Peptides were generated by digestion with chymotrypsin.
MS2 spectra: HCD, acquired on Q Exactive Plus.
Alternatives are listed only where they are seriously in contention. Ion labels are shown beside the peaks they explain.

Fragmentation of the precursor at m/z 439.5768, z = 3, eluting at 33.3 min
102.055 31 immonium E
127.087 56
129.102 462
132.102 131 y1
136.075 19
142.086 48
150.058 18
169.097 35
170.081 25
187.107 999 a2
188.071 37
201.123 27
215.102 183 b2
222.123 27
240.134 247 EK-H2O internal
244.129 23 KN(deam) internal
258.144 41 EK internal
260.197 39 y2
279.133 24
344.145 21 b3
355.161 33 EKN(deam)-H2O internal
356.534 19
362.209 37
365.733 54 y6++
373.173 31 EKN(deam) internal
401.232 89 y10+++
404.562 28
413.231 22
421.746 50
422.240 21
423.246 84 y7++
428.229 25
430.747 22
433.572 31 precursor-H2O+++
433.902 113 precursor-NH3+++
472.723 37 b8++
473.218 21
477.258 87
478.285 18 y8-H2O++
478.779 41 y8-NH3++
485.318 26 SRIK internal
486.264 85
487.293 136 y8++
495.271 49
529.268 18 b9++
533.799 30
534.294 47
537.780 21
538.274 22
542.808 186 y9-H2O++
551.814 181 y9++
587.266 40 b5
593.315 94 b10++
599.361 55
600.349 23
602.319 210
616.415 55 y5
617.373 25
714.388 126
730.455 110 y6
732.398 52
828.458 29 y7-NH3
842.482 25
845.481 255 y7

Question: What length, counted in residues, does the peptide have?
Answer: Peptide length = 11 residues.

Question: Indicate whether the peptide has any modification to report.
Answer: Yes. Modification list: deamidation on N5.

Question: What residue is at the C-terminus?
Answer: It is leucine or isoleucine (L/I).

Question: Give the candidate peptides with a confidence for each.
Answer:
  DVEKN(deam)NSRIKL: confident